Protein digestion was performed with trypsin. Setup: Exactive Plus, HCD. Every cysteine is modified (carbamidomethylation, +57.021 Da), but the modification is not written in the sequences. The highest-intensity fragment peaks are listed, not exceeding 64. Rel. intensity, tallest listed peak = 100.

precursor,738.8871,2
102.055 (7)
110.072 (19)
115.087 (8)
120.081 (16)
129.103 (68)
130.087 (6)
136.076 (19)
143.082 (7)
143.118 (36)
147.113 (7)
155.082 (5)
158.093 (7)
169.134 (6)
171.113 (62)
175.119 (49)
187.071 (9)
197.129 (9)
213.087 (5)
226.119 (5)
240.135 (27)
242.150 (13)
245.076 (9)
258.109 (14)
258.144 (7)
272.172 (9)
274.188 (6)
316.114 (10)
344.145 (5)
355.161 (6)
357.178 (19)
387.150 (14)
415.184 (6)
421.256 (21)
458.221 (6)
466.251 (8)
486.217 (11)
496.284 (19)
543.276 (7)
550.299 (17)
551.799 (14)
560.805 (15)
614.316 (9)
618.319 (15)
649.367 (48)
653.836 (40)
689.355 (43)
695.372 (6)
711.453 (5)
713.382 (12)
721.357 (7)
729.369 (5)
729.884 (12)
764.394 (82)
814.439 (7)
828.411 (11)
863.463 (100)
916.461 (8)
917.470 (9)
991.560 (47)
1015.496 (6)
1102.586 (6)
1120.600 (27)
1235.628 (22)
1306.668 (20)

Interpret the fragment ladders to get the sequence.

From precursor m/z 738.8871 and charge 2+, the neutral mass comes to 1475.760 Da.

Starting from water plus a proton (19.018), the y series reads from the C-terminus:
y1 175.119: +156.101 = R
y2 274.188: +99.069 = V
y3 421.256: +147.068 = F
y4 550.299: +129.043 = E
y5 649.367: +99.068 = V
y6 764.394: +115.027 = D
y7 863.463: +99.069 = V
y8 991.560: +128.097 = K
y9 1120.600: +129.040 = E
y10 1235.628: +115.028 = D
y11 1306.668: +71.040 = A
Subtracting the last y ion from MH+: 170.10 = a gap that fits A + V, or G + L/I (order open)

Series: b; read from: N-terminus; start: a proton (1.007):
b2 171.113: +170.106 = a gap that fits A + V, or G + L/I (order open)
b3 242.150: +71.037 = A
b4 357.178: +115.028 = D
b5 486.217: +129.039 = E
b6 614.316: +128.099 = K
b7 713.382: +99.066 = V
b8 828.411: +115.029 = D

These steps get as far as {170.106}ADEKVDVEFVR, leaving the gaps open.

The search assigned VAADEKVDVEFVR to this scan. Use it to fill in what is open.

Gap 170.106 -> VA (170.106)
Total: 1475.762 Da calculated, 1475.760 Da from the precursor.

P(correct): 0.99
Fragment assignments: [(863.463, "y7"), (764.394, "y6"), (171.113, "b2"), (175.119, "y1"), (649.367, "y5"), (991.560, "y8"), (689.355, "y12 2+"), (653.836, "y11 2+"), (143.118, "a2"), (240.135, "int EK-H2O"), (1120.600, "y9"), (1235.628, "y10"), (421.256, "y3"), (1306.668, "y11"), (496.284, "y8 2+"), (357.178, "b4"), (550.299, "y4"), (120.081, "imm. F"), (560.805, "y9 2+"), (618.319, "y10 2+"), (387.150, "int AADE"), (551.799, "y9-H2O 2+"), (258.109, "int AAD"), (242.150, "b3"), (713.382, "b7"), (729.884, "parent-H2O 2+"), (486.217, "b5"), (828.411, "b8"), (316.114, "int ADE"), (245.076, "int DE"), (614.316, "b6"), (187.071, "int AD"), (115.087, "int AA-CO"), (258.144, "int EK"), (102.055, "imm. E"), (143.082, "int AA"), (158.093, "y1-NH3"), (274.188, "y2"), (1102.586, "y9-H2O"), (695.372, "b7-H2O"), (344.145, "int DVE")]